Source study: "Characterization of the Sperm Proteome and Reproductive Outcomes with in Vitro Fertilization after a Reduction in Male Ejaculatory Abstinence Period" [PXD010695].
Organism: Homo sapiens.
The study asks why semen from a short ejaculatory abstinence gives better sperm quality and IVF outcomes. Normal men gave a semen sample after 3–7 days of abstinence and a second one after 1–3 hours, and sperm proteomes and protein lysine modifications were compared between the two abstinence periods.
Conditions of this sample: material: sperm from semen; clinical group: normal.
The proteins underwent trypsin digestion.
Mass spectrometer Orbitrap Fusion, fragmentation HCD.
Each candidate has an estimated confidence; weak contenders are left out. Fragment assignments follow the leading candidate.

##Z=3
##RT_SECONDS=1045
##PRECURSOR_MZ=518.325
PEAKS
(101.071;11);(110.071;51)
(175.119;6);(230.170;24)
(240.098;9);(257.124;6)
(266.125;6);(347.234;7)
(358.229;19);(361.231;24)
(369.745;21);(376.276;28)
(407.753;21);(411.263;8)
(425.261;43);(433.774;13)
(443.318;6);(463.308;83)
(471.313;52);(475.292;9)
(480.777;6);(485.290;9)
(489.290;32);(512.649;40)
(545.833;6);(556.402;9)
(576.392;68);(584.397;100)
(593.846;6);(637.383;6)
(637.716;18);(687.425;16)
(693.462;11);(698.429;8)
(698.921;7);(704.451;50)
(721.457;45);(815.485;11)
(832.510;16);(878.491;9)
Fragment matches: 376.276 y1 +K(tmt); 463.308 y2 +S; 576.392 y3 +L; 704.451 y4 +Q; 832.510 y5 +Q; 485.290 y6²⁺ +H; 358.229 b1 +(tmt)-Q; 471.313 b2 +L; 584.397 b3 +I; 721.457 b4 +H; 361.231 b4²⁺; 425.261 b5²⁺ +Q; 489.290 b6²⁺ +Q; 545.833 b7²⁺ +L; 687.425 y4-NH3; 815.485 y5-NH3; 407.753 y5-H2O²⁺; 480.777 b6-NH3²⁺; 443.318 a2; 556.402 a3; 693.462 a4; 512.649 p-NH3³⁺; 257.124 internal QQ; 266.125 internal HQ; 101.071 imm. Q; 110.071 imm. H; 230.170 cleaved tag
Best candidate: (tmt)-QLIHQQLSK(tmt)
P(correct): 0.99
Not ruled out: none
Molecular formula: C64[13C]8H123N17[15N]2O18
Theoretical neutral mass: 1551.9503 Da
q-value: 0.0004
Protein: Centrosomal protein of 76 kDa (CEP76, Q8TAP6)
Position in protein: 13-21
Observed mass: 1551.953 Da
Order taken from the database: none